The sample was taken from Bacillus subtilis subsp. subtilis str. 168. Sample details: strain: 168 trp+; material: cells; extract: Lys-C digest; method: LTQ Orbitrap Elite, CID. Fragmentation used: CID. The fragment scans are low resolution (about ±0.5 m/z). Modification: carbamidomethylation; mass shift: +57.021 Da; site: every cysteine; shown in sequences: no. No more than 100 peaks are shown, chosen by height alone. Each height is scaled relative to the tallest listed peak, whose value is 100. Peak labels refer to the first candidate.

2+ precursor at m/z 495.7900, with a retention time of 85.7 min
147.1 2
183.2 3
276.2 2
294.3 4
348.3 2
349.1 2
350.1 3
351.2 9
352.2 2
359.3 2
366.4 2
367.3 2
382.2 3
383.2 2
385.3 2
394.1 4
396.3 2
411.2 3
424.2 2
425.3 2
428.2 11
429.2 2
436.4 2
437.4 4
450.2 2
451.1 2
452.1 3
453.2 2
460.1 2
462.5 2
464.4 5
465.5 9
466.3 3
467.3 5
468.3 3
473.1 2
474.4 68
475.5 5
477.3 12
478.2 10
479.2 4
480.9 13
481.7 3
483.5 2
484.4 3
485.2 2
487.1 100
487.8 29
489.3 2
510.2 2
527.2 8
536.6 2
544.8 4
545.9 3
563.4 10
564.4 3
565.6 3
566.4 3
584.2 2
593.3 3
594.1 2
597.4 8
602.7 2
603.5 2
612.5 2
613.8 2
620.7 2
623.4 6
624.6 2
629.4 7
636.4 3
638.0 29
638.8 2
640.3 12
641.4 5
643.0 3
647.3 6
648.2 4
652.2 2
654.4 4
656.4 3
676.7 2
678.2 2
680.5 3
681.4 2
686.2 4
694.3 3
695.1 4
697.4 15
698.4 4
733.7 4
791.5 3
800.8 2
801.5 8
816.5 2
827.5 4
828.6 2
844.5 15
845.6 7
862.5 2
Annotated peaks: 147.1 is y1 +K; 294.3 is y2 +F; 351.2 is y3 +G; 464.4 is y4 +I; 563.4 is y5 +V; 791.5 is y7 +LD; 428.2 is b3 +(carb)-RLD; 527.2 is b4 +V; 640.3 is b5 +I; 697.4 is b6 +G; 844.5 is b7 +F; 411.2 is b3-NH3; 623.4 is b5-NH3; 680.5 is b6-NH3; 827.5 is b7-NH3; 487.1 is parent-H2O^2; 487.8 is parent-NH3^2; 352.2 is y3 M+1; 429.2 is b3 M+1; 564.4 is y5 M+1; 641.4 is b5 M+1; 681.4 is b6-NH3 M+1; 698.4 is b6 M+1; 828.6 is b7-NH3 M+1; 845.6 is b7 M+1
Candidates, best first:
1) (carb)-RLDVIGFK, 0.85
2) anything else, 0.15
Chemical formula: C45H75N13O12; Theoretical neutral mass: 989.5658 Da; Backbone bonds with an ion: 6 of 7; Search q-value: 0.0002; Source protein: Chromosome partition protein Smc (smc, P51834); Position in protein: 5-12; Residues the ladder does not order: L2-D3